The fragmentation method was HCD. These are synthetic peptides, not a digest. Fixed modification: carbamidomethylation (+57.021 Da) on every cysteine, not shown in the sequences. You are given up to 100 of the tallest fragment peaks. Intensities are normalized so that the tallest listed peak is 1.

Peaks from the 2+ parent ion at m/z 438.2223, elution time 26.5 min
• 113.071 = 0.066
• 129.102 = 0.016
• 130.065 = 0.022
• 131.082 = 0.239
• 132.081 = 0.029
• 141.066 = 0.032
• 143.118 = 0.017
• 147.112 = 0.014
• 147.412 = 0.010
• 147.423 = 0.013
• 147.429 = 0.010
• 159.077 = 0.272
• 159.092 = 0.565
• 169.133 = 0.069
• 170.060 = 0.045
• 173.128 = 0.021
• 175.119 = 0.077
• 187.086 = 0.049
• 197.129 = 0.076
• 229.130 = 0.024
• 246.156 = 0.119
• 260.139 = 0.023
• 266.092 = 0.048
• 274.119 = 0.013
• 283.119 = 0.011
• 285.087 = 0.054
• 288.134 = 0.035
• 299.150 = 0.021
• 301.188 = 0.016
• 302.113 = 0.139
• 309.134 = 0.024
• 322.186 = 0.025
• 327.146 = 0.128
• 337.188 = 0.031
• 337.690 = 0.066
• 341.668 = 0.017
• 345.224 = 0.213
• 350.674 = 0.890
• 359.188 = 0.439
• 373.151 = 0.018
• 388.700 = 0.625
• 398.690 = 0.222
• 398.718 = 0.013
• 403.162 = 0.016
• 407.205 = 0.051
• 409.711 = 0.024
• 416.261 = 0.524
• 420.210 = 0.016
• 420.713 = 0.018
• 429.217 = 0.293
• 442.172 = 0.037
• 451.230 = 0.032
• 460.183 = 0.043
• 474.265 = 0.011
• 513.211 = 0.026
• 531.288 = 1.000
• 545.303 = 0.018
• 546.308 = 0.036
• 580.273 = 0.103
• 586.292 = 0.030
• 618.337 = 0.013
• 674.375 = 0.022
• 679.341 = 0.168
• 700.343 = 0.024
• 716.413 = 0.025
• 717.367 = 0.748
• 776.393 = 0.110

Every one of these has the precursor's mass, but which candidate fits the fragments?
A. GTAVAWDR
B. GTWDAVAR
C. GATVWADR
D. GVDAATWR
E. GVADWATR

Which one? B, GTWDAVAR.

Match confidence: very strong
Annotation: {"531.288": "y5", "350.674": "y6-NH3 2+", "717.367": "y6", "159.092": "immonium W", "416.261": "y4", "359.188": "y6 2+", "429.217": "precursor-H2O 2+", "159.077": "b2", "131.082": "a2", "345.224": "y3", "302.113": "int(WD)", "327.146": "b3-H2O", "246.156": "y2", "175.119": "y1", "460.183": "b4", "442.172": "b4-H2O", "288.134": "int(TW)", "141.066": "b2-H2O", "513.211": "b5-H2O", "409.711": "y7 2+", "229.130": "y2-NH3", "700.343": "y6-NH3", "260.139": "int(TW-CO)", "373.151": "int(WDA)", "403.162": "int(TWD)", "274.119": "int(WD-CO)"}